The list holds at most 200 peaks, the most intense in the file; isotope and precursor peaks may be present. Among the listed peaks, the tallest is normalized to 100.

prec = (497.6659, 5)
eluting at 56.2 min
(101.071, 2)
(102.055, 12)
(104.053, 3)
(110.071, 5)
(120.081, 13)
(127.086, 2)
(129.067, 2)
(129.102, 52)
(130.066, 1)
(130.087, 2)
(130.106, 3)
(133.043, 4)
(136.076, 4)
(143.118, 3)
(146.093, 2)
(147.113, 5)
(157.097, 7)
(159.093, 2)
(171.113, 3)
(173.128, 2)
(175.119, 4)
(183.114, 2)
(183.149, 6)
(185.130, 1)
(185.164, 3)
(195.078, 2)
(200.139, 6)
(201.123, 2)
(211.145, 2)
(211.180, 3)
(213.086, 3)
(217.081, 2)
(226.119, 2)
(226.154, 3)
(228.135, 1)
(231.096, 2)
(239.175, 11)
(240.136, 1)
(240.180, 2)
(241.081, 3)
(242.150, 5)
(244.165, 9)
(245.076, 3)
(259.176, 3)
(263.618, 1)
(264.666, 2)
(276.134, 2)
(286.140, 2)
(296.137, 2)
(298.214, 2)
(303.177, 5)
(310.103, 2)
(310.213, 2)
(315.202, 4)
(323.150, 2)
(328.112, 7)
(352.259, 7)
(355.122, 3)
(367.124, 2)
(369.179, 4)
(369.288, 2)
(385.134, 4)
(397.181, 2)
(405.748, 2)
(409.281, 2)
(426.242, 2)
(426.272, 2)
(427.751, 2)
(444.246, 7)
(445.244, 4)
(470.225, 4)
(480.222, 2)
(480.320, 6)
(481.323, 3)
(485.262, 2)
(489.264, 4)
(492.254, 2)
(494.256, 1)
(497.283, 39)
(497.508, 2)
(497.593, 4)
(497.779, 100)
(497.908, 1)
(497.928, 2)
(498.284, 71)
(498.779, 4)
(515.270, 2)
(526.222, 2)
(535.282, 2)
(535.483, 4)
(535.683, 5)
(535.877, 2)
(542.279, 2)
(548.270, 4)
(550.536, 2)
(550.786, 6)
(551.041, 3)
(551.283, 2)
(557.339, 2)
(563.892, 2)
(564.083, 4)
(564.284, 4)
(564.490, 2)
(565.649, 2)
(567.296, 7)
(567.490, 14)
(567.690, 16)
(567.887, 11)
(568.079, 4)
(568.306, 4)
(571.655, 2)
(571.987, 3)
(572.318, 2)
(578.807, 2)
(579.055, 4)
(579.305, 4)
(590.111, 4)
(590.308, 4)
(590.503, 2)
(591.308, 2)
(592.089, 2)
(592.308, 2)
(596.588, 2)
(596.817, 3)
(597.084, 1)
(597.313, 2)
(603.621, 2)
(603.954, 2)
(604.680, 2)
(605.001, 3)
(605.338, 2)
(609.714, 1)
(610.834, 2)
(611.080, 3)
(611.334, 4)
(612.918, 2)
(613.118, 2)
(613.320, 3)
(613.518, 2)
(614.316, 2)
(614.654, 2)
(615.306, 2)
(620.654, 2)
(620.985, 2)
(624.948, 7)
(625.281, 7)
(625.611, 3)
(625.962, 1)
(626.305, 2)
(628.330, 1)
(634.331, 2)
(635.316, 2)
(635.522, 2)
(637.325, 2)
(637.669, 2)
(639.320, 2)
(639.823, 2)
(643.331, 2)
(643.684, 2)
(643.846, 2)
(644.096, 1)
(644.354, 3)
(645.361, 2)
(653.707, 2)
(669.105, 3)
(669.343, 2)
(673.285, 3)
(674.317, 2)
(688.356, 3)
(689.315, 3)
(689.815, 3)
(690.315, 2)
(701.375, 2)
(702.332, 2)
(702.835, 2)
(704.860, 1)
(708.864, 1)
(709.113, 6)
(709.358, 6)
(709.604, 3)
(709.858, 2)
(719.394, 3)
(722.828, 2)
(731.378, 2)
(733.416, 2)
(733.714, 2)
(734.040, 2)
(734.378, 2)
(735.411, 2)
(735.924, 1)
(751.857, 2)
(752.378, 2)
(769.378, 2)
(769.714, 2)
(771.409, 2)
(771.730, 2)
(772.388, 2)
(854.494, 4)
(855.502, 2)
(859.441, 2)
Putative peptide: TGHTEFVDKTSEAVKPISLEAPK
Certainty: 90%
Lower-ranked matches: nothing close
Modified residues: none | Elemental formula: C110H178N28O37 | Calculated monoisotopic mass: 2483.2908 Da | Mass error: +0.9 ppm | Explained intensity: 19% | Cleavages seen: 15 of 22 | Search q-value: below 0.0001 | Precursor neutral mass: 2483.293 Da | Residues the ladder does not order: T1-H3, D8-K9, T10-A13, P16-I17
Annotated peaks: {"102.055": "imm(E)", "110.071": "imm(H)", "120.081": "imm(F)", "129.102": "y1-H2O", "130.087": "y1-NH3", "130.106": "y1-H2O M+1", "147.113": "y1", "226.154": "y2-H2O", "244.165": "y2", "263.618": "b5++", "296.137": "b3", "315.202": "y3", "397.181": "b4", "427.751": "y8++", "444.246": "y4", "445.244": "y4 M+1", "494.256": "parent-NH3^5", "526.222": "b5", "571.655": "y16+++", "571.987": "y16+++ M+1", "572.318": "y16+++ M+2", "604.680": "y17+++", "643.331": "b18+++", "644.354": "y6", "645.361": "y6 M+1", "653.707": "y18+++", "673.285": "b6", "702.332": "b13++", "702.835": "b13++ M+1", "735.411": "y14++", "751.857": "b14++", "854.494": "y8", "855.502": "y8 M+1"}

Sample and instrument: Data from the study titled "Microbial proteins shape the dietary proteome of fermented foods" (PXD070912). Conditions of this sample: material: tempeh; extract: SDS lysate, S-Trap tryptic peptides. Peptides were produced with trypsin as the protease. Fragmentation was carried out by HCD, with Orbitrap Exploris 480 as the instrument.